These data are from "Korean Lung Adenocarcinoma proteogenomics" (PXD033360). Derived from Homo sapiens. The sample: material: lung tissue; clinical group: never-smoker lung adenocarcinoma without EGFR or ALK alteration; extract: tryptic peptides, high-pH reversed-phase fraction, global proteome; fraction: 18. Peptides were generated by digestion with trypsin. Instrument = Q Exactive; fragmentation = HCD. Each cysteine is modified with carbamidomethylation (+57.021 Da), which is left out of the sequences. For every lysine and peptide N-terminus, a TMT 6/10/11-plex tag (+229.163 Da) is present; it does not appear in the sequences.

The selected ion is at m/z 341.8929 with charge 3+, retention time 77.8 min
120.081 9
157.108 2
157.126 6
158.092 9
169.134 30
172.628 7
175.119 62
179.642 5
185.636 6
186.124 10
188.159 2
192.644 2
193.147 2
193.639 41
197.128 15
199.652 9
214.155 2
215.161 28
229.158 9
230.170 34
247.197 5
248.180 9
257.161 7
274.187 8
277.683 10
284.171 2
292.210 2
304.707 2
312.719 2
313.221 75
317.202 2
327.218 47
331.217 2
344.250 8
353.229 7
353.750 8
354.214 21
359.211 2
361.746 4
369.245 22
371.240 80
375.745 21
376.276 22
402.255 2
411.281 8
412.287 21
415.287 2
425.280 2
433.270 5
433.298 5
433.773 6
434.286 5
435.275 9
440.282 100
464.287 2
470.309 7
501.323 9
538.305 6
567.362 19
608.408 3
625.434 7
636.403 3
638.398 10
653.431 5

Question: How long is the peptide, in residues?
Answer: Residue count: 7.

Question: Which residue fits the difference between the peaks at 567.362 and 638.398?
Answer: The spacing of 71.036 matches alanine (A), whose residue mass is 71.037.

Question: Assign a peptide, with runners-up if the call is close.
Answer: RAPVPVR (firm, 99%)

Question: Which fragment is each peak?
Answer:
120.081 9 none
157.108 2 y1-H2O
157.126 6 none
158.092 9 y1-NH3
169.134 30 PV-CO internal
172.628 7 none
175.119 62 y1
179.642 5 none
185.636 6 none
186.124 10 y3²⁺
188.159 2 none
192.644 2 none
193.147 2 none
193.639 41 b1²⁺
197.128 15 PV internal
199.652 9 none
214.155 2 none
215.161 28 none
229.158 9 b2²⁺
230.170 34 tag ion
247.197 5 none
248.180 9 none
257.161 7 y2-NH3
274.187 8 y2
277.683 10 b3²⁺
284.171 2 none
292.210 2 none
304.707 2 none
312.719 2 none
313.221 75 none
317.202 2 none
327.218 47 b4²⁺
331.217 2 none
344.250 8 none
353.229 7 y3-H2O
353.750 8 none
354.214 21 y3-NH3
359.211 2 none
361.746 4 none
369.245 22 none
371.240 80 y3
375.745 21 b5²⁺
376.276 22 none
402.255 2 none
411.281 8 none
412.287 21 none
415.287 2 none
425.280 2 b6²⁺
433.270 5 none
433.298 5 none
433.773 6 none
434.286 5 none
435.275 9 none
440.282 100 b2-NH3
464.287 2 none
470.309 7 y4
501.323 9 none
538.305 6 none
567.362 19 y5
608.408 3 none
625.434 7 a4
636.403 3 b4-NH3
638.398 10 y6
653.431 5 b4

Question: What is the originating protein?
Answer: Interleukin enhancer-binding factor 3 (ILF3, Q12906), residues 603 to 609.

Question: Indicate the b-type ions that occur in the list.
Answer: b1, b2, b3, b4, b5 and b6.